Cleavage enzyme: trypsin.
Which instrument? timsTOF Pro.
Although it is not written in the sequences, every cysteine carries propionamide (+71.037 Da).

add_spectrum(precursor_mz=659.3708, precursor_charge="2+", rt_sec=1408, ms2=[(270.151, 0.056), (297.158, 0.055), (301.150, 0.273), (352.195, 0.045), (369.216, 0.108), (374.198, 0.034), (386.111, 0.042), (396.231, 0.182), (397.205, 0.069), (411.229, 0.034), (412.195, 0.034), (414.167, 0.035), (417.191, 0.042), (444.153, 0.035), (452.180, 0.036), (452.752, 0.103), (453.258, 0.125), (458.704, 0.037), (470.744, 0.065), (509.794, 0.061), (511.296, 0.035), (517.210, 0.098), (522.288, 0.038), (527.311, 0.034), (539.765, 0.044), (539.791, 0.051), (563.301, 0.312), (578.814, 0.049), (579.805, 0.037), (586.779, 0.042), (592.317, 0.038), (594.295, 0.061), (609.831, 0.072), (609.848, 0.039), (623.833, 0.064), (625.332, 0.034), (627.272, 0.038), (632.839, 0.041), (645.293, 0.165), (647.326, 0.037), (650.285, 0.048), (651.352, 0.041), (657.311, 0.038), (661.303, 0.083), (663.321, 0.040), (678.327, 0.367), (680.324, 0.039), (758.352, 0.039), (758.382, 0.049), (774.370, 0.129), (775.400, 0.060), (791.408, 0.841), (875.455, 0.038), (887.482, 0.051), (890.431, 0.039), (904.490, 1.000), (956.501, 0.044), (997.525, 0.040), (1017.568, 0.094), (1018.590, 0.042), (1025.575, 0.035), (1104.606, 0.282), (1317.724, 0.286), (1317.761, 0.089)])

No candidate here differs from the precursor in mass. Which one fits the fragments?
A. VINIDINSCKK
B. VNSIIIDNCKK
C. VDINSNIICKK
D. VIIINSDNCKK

The answer is B. Looking at matched b and y ions, we get 1 for A, 10 for B, 1 for C and 3 for D.

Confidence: near certain
Peaks accounted for: {"301.150": "b3", "396.231": "b4-H2O", "397.205": "b4-NH3", "417.191": "internal NCK", "452.752": "y7^2+", "517.210": "internal IDNC", "527.311": "b5", "563.301": "y4", "609.831": "y10^2+", "661.303": "y5-NH3", "678.327": "y5", "774.370": "y6-NH3", "791.408": "y6", "887.482": "y7-NH3", "904.490": "y7", "1017.568": "y8", "1104.606": "y9", "1317.724": "prec"}